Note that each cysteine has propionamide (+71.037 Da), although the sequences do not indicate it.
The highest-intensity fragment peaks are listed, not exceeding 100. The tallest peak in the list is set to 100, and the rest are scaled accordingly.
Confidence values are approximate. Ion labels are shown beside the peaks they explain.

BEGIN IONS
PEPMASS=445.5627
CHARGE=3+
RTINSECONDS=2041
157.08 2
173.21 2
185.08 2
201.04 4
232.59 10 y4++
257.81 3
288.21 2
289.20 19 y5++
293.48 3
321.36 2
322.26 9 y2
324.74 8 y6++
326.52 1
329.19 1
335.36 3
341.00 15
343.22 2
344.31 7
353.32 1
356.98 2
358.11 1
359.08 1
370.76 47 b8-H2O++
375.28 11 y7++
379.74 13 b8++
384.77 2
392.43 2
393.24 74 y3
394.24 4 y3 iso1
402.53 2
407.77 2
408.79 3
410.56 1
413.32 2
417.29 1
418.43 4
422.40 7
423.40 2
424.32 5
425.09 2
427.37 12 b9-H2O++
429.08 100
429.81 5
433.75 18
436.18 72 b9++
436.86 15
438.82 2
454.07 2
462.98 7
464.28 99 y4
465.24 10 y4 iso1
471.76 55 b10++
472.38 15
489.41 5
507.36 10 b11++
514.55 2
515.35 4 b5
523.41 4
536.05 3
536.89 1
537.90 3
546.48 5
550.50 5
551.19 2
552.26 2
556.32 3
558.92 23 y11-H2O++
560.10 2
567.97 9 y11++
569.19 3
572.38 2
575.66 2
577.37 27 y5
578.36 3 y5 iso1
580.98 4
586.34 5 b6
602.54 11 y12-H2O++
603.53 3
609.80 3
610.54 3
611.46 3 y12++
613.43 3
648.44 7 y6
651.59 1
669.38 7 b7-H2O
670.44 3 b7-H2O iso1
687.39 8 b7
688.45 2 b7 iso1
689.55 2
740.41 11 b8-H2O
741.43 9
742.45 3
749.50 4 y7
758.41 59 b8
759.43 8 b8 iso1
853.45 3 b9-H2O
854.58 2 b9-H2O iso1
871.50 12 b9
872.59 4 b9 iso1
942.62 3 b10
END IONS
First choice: LSANEATAIAAM[Oxidation]R 0.99
Modifications: oxidation on M12
Molecular formula: C54H95N17O20S
Theoretical neutral mass: 1333.6660 Da
Measured neutral mass: 1333.666 Da
Residues the ladder does not order: A3-E5, M12-R13

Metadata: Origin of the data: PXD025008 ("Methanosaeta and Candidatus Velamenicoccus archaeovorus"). The sample: run type: fraction series; organism: Methanosaeta and Candidatus Velamenicoccus archaeovorus (enrichment culture); material: cells; medium: methanogenic medium with limonene as carbon source; extract: 10 000 S pellet (10kS cells); fraction: gel slice 10. Protease: trypsin. MS instrument: LTQ Orbitrap Velos | fragmentation: CID. Fragment tolerance: 0.5 m/z.